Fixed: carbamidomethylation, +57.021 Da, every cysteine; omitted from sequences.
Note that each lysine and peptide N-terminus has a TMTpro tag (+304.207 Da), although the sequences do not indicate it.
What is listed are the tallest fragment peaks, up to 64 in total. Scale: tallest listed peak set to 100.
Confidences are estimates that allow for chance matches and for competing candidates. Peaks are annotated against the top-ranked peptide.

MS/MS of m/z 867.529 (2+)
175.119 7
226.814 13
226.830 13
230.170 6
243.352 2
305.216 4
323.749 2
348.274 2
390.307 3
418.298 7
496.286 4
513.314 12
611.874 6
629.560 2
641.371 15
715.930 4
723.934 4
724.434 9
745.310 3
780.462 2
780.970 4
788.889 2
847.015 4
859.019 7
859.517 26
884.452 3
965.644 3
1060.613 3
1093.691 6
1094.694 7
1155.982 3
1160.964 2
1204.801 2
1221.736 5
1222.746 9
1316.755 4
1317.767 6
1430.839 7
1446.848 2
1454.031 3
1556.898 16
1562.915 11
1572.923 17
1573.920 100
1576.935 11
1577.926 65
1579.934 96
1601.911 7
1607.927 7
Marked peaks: 175.12 is y1; 305.22 is intact tag; 390.31 is a1; 418.30 is b1; 496.29 is y4-NH3; 513.31 is y4; 641.37 is y5; 723.93 is b7^2; 780.46 is b8^2; 780.97 is b8^2 13C; 859.02 is precursor-NH3^2; 884.45 is y7; 1093.69 is b4; 1094.69 is b4 13C; 1221.74 is b5; 1316.76 is y8; 1317.77 is y8 13C; 1446.85 is b7
Assignment: LKNEQPQIR (90%)
Modifications: only the fixed ones; Elemental formula: C64[13C]14H134N18[15N]4O21; Share of listed intensity explained: 18%; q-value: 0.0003; Measured neutral mass: 1733.043 Da

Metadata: Protein cleavage by trypsin. Instrument used: Orbitrap Fusion Lumos.